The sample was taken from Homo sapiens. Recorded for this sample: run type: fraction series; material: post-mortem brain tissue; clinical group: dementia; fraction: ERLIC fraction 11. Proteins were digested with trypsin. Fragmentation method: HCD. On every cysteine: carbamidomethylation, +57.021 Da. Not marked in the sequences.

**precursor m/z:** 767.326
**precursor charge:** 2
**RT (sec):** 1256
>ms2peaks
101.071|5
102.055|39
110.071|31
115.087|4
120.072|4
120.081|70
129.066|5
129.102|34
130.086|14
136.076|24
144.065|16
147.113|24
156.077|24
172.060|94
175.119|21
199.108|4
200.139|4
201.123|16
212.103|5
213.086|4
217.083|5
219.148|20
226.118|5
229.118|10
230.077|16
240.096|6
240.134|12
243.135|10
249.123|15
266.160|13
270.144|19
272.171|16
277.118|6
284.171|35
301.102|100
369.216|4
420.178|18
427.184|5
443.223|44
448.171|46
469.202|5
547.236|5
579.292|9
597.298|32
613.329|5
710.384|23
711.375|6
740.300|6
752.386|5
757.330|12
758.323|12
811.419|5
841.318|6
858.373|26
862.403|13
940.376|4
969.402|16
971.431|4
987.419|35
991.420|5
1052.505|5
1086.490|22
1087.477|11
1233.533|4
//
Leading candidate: (ac)-EEFVETCPSEHK - 0.99
Mods: acetylation on the N-terminus
Chemical formula: C65H96N16O25S
Calculated monoisotopic mass: 1532.6453 Da
Protein: Microtubule-associated protein 2 (MAP2, P11137)
Residues: 1267-1278
Organism: Homo sapiens
Peak assignments: 147.113: y1 +K | 284.171: y2 +H | 597.298: y5 +PSE | 757.330: y6 +C | 858.373: y7 +T | 987.419: y8 +E | 1086.490: y9 +V | 172.060: b1 +(ac)-E | 301.102: b2 +E | 448.171: b3 +F | 547.236: b4 +V | 129.102: y1-H2O | 130.086: y1-NH3 | 266.160: y2-H2O | 579.292: y5-H2O | 740.300: y6-NH3 | 969.402: y8-H2O | 144.065: a1 | 420.178: a3 | 758.323: prec-H2O++ | 201.123: internal-VE-CO | 217.083: internal-SE | 229.118: internal-VE | 249.123: internal-EF-CO | 277.118: internal-EF | 102.055: imm E | 110.071: imm H | 120.081: imm F